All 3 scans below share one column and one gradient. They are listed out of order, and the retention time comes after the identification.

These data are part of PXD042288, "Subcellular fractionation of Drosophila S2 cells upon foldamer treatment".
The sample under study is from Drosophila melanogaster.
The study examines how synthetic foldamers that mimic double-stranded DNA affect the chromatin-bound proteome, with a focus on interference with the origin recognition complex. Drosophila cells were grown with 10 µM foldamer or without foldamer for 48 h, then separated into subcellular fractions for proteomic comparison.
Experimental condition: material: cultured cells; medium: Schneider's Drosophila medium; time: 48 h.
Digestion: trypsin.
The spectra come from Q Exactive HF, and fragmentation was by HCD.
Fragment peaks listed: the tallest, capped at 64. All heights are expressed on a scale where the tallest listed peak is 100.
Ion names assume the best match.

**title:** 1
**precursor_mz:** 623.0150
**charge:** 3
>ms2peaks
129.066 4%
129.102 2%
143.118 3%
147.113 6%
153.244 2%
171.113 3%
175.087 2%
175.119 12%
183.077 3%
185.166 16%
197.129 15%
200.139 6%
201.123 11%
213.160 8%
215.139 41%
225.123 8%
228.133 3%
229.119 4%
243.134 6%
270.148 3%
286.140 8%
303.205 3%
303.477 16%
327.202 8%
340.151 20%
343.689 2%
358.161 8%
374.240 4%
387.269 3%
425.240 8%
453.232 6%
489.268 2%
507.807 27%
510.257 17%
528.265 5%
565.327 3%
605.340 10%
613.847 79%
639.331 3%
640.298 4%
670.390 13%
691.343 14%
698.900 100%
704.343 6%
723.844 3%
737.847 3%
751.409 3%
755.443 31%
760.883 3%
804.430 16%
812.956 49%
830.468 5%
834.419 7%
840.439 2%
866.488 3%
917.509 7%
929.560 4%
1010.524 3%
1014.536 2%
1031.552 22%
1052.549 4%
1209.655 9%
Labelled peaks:
internal IG-CO 143.118
internal IG 171.113
y(1) 175.119
internal VL-CO 185.166
internal ID-CO 201.123
internal VL 213.160
a(2) 215.139
b(2)-H2O 225.123
internal ID 229.119
b(2) 243.134
internal DIG 286.140
b(3)-H2O 340.151
b(3) 358.161
y(3) 387.269
b(4)-H2O 453.232
y(9)^2 507.807
b(5)-H2O 510.257
b(5) 528.265
y(10)^2 565.327
y(11)-NH3^2 605.340
y(11)^2 613.847
y(12)^2 670.390
y(13)^2 698.900
y(14)^2 755.443
y(15)^2 812.956
y(11)-NH3 1209.655
Assignment: EIDIGIPDATGRLEVLR
Reliability: firm, 99%
Eluted at 57.2 min

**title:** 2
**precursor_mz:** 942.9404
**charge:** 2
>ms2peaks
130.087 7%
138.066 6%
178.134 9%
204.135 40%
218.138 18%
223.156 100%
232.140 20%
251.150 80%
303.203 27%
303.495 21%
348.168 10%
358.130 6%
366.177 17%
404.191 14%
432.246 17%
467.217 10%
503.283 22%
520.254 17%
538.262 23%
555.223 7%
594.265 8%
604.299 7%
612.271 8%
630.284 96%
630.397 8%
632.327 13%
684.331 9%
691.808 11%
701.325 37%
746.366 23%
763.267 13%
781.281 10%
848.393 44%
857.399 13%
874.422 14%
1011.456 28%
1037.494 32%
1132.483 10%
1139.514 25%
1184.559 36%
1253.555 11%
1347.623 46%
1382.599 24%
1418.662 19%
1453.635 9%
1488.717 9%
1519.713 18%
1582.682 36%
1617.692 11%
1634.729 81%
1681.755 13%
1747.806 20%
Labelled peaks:
y(1)-NH3 130.087
y(2) 204.135
a(2) 223.156
b(2) 251.150
y(3) 303.203
b(3)-H2O 348.168
b(3) 366.177
y(4) 432.246
y(5) 503.283
b(5)-H2O 520.254
b(5) 538.262
y(6) 632.327
b(11)^2 691.808
b(6) 701.325
y(7) 746.366
b(7) 848.393
y(8)-NH3 857.399
y(8) 874.422
b(8) 1011.456
y(9) 1037.494
b(9) 1139.514
y(10) 1184.559
b(10) 1253.555
y(11) 1347.623
b(11) 1382.599
y(12) 1418.662
b(12) 1453.635
y(13) 1519.713
b(13) 1582.682
y(14)-NH3 1617.692
y(14) 1634.729
b(14) 1681.755
y(15) 1747.806
Assignment: HIDTAYFYQNEAEVGK
Reliability: firm, 99%
Eluted at 43.4 min

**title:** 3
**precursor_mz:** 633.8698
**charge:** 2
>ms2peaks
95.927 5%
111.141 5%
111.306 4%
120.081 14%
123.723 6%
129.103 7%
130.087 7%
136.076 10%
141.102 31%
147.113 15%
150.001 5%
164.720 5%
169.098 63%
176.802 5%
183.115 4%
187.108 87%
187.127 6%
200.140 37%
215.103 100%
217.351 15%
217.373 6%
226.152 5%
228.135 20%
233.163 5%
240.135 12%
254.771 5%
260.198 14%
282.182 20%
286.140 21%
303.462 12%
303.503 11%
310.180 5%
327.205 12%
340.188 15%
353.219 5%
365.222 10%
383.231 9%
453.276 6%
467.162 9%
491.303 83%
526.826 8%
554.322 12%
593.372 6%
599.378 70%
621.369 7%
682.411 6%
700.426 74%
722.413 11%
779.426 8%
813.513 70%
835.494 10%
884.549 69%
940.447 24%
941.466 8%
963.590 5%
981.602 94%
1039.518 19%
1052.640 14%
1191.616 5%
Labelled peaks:
y(1)-H2O 129.103
y(1)-NH3 130.087
internal AP-CO 141.102
y(1) 147.113
internal AP 169.098
a(2) 187.108
b(2) 215.103
internal APA 240.135
y(2) 260.198
internal PAI 282.182
b(3) 286.140
internal PLE 340.188
internal APAI 353.219
internal PAIT 383.231
y(9)^2 491.303
y(10)^2 526.826
internal PAITPL 593.372
y(5) 599.378
y(6)-H2O 682.411
y(6) 700.426
y(7) 813.513
y(8) 884.549
y(9)-H2O 963.590
y(9) 981.602
y(10) 1052.640
Assignment: DVAPAITPLEIK
Reliability: firm, 99%
Eluted at 53.1 min